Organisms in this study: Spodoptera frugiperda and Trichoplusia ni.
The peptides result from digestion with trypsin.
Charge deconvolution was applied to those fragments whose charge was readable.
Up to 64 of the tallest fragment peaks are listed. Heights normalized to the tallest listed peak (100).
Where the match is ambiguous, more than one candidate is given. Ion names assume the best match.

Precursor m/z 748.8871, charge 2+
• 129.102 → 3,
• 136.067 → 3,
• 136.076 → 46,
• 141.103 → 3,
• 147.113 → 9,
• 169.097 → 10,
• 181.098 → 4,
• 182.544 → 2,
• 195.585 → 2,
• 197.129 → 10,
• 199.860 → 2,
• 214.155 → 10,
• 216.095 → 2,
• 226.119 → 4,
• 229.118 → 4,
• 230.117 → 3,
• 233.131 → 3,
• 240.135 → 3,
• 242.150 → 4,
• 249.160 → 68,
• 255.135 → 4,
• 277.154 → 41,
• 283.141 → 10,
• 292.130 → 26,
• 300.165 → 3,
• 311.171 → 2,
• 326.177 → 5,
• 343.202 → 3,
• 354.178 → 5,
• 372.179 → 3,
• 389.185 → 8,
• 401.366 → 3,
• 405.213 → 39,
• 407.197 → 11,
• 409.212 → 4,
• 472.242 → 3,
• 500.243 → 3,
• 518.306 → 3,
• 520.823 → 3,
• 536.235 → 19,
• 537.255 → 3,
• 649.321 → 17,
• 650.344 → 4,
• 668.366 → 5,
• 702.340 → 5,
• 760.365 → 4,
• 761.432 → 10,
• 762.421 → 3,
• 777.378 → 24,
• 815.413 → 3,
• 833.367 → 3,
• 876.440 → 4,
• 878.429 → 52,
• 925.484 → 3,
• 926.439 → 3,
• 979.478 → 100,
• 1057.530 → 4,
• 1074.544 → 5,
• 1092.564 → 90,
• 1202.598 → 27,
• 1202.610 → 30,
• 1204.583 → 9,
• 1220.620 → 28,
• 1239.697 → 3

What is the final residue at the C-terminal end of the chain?
That is lysine (K).

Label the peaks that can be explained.
147.113 [y1], 407.197 [y3], 536.235 [y4], 649.321 [y5], 777.378 [y6], 878.429 [y7], 979.478 [y8], 1092.564 [y9], 1220.620 [y10], 277.154 [b2], 405.213 [b3], 518.306 [b4], 129.102 [y1-H2O], 389.185 [y3-H2O], 760.365 [y6-NH3], 1074.544 [y9-H2O], 1202.610 [y10-H2O], 1202.598 [b10-NH3], 249.160 [a2], 214.155 [internal-QL-CO], 242.150 [internal-QL], 292.130 [internal-YQ], 372.179 [internal-LEE], 472.242 [internal-TQLE], 136.076 [imm. Y]

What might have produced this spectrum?
LYQLTTQLEEMK
Est. probability: 99%

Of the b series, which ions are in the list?
b2, b3 and b4.

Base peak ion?
m/z 979.478 corresponds to y8, i.e. the last 8 residues (TTQLEEMK), charge 1+.